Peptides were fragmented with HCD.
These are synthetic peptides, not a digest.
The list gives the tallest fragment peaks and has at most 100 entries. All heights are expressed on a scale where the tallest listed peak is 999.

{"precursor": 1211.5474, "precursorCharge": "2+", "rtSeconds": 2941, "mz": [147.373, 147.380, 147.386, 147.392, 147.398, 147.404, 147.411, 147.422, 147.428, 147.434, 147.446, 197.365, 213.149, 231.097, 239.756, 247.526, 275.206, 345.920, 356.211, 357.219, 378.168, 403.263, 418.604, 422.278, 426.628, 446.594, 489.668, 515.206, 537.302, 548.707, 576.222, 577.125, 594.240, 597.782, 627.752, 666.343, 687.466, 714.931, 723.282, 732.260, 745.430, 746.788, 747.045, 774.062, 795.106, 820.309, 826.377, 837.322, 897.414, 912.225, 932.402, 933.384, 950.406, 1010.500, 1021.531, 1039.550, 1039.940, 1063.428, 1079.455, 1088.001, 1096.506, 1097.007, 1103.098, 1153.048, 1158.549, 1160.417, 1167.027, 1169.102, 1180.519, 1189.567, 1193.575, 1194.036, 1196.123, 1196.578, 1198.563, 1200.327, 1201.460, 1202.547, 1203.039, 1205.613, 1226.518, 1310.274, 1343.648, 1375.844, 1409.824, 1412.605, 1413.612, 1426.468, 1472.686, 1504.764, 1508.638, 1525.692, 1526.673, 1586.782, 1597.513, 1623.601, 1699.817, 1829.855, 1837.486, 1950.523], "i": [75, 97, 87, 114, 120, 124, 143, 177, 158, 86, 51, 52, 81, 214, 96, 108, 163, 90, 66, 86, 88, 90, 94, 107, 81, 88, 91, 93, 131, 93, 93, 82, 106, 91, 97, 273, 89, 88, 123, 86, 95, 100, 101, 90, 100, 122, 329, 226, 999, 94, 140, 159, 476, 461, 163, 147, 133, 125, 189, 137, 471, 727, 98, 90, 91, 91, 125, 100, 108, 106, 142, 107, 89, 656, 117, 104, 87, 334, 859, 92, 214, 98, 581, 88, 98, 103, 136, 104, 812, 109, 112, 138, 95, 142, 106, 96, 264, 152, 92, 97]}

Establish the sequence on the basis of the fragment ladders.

At charge 2+, a precursor m/z of 1211.5474 gives a neutral mass of 2421.080 Da.

y series read C-terminus first; origin at water plus a proton (19.018):
y2 275.206: +256.188 = perhaps K + K
y3 422.278: +147.072 = F
y4 537.302: +115.024 = D
y5 666.343: +129.041 = E
y6 826.377: +160.034 = C(+57.02)
y7 897.414: +71.037 = A
y8 1010.500: +113.086 = L/I
y9 1196.578: +186.078 = W
y10 1343.648: +147.070 = F
y11 1472.686: +129.038 = E
y13 1699.817: +227.131 = a gap (could be A + R, or L/I + N, or Q + V, in either order)
Intact peptide (MH+) less the final y ion: 722.27 = a gap that this step does not resolve

With a proton (1.007) as the starting point, the b ladder from the N-terminus reads:
b2 231.097: +230.090 = a gap (could be E + T, or M + V, in either order)
b3 378.168: +147.071 = F
b5 594.240: +216.072 = a gap (could be D + T, or E + S, in either order)
b6 723.282: +129.042 = E
b7 837.322: +114.040 = N
b8 950.406: +113.084 = L/I
b9 1079.455: +129.049 = E
b10 1226.518: +147.063 = F
b11 1412.605: +186.087 = W
b12 1525.692: +113.087 = L/I

Sequence with mass gaps: [gap 230.090]F[gap 216.072]ENLEFWLAC[+57.0215]EDF[gap 256.188]. L stands for leucine or isoleucine, which have the same mass.

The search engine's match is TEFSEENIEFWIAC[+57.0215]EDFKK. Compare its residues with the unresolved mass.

- TE: calculated 230.090, observed 230.090
- SE: calculated 216.075, observed 216.072
- KK: calculated 256.190, observed 256.188
Whole peptide: calculated 2421.083 Da, measured 2421.080.

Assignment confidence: 99%
Peaks accounted for:
231.10,b2
275.21,y2
378.17,b3
422.28,y3
537.30,y4
576.22,b5-H2O
594.24,b5
666.34,y5
723.28,b6
820.31,b7-NH3
826.38,y6
837.32,b7
897.41,y7
932.40,b8-H2O
933.38,b8-NH3
950.41,b8
1010.50,y8
1079.46,b9
1088.00,y17-NH3²⁺
1096.51,y17²⁺
1097.01,y17²⁺+i
1196.58,y9
1202.55,parent-H2O²⁺
1203.04,parent-NH3²⁺
1226.52,b10
1343.65,y10
1412.61,b11
1413.61,b11+i
1472.69,y11
1525.69,b12
1699.82,y13